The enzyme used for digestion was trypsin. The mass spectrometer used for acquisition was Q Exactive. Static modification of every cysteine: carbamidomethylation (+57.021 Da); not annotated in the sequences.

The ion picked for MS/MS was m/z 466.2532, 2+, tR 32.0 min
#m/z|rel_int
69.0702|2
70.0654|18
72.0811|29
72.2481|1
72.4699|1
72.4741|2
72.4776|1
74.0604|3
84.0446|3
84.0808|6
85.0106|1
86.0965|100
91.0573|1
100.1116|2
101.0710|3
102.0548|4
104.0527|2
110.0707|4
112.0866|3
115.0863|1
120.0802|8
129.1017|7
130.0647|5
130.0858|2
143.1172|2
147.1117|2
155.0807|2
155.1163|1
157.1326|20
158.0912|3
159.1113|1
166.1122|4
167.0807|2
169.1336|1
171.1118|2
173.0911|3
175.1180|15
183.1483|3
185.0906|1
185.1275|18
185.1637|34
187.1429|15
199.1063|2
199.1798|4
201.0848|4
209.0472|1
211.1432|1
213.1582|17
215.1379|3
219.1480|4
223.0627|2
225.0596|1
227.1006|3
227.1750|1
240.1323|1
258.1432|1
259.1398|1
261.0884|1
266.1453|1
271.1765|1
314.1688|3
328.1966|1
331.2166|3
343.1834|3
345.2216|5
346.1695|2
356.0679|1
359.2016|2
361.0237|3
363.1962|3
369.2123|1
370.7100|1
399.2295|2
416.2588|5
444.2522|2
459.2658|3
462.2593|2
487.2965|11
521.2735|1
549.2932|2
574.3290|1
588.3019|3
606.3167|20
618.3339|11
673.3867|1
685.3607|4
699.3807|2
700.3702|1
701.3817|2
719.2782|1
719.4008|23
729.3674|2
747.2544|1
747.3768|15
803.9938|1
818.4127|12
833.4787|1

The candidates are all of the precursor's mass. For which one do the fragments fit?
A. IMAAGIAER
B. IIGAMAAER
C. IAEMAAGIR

Candidate C: IAEMAAGIR. Totals of matched b and y ions: 2 for A, 3 for B and 9 for C.

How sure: 0.99
Peak annotations: 84.0446 E-H2O immonium, 86.0965 L/I immonium, 102.0548 E immonium, 104.0527 M immonium, 112.0866 R-NH3 immonium, 143.1172 int. GI-CO, 157.1326 a2, 158.0912 y1-NH3, 171.1118 int. GI, 173.0911 int. AE-CO, 175.1180 y1, 185.1275 b2, 201.0848 int. AE, 261.0884 int. EM, 271.1765 y2-NH3, 314.1688 b3, 328.1966 y3-NH3, 345.2216 y3, 399.2295 y4-NH3, 416.2588 y4, 487.2965 y5, 618.3339 y6, 729.3674 y7-H2O, 747.3768 y7, 818.4127 y8
Probable co-eluting peptide: VLLGSVSTR/2 at m/z 466.28, with 213.1582 b2, 363.1962 y3, 549.2932 y5, 606.3167 y6, 719.4008 y7